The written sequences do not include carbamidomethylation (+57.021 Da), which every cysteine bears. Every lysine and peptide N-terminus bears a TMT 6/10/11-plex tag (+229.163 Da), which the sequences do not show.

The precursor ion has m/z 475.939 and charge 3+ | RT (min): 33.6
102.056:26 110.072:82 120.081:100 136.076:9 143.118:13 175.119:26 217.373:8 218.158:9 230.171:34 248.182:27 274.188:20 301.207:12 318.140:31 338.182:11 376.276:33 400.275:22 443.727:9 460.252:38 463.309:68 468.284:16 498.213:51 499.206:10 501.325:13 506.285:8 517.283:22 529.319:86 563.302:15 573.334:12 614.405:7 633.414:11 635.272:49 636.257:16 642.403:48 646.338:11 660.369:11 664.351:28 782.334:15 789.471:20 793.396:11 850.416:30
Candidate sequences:
1) EASFEGISK - firm, 98%
Modifications: only the fixed ones
Chemical formula: C58[13C]8H106N12[15N]2O20
Explained intensity: 35%
Backbone bonds with an ion: 6 of 8
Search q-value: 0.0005
From protein: Xaa-Pro dipeptidase (Pepd, Q5I0D7)
Position in protein: 160-168
Organism: Rattus norvegicus
Order not fixed by the main ion series: E1-S3
Ions assigned: {"imm(E)": 102.06, "imm(F)": 120.08, "tag ion": 230.17, "y1": 376.28, "y2": 463.31, "b3": 517.28, "y4": 633.41, "b4-H2O": 646.34, "b4": 664.35, "b5": 793.40, "b6": 850.42}

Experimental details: Origin (species): Rattus norvegicus. Sample details: material: adenohypophysis; multiplexed conditions: negative control and GnRH (gonadorelin) treated. The digesting enzyme was trypsin. Fragment spectra were generated by HCD and measured on Q Exactive HF.